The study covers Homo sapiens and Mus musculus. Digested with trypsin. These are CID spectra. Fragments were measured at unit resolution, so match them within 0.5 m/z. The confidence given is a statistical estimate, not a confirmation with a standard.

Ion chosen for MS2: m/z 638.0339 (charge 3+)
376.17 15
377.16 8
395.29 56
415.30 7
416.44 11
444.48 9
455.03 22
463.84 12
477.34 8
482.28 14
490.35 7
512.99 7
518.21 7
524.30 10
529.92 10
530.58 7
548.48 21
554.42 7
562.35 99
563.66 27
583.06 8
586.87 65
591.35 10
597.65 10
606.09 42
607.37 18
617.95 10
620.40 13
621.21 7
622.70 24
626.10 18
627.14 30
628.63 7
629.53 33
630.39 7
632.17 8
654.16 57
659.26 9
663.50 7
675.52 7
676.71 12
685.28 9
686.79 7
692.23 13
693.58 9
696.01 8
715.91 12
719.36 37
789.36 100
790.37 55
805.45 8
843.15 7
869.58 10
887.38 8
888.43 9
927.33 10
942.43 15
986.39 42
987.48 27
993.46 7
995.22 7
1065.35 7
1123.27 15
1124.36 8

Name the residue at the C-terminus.
Arginine, symbol R.

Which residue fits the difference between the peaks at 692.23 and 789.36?
The gap is 97.13, which matches proline (P), residue mass 97.05.

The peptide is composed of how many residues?
16 residues.

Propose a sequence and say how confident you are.
[+229.1629]-SSSDLPAVHPPLPPLR
Confidence in the match: almost certain, 99%

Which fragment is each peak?
376.17 a2, 395.29 y7^2, 463.84 y8^2, 482.28 y4, 562.35 b9^2, 597.65 y11^2, 606.09 b4, 632.17 parent-H2O^3, 654.16 y12^2, 659.26 b11^2, 692.23 y6, 715.91 b12^2, 719.36 b5, 789.36 y7, 790.37 y7+i, 869.58 b15^2, 887.38 b7, 986.39 b8, 987.48 b8+i, 1123.27 b9, 1124.36 b9+i

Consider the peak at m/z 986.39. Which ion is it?
The ion at m/z 986.39 is b8, corresponding to the first 8 residues (SSSDLPAV), charge 1+.

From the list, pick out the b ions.
b4, b5, b7, b8, b9, b11, b12 and b15.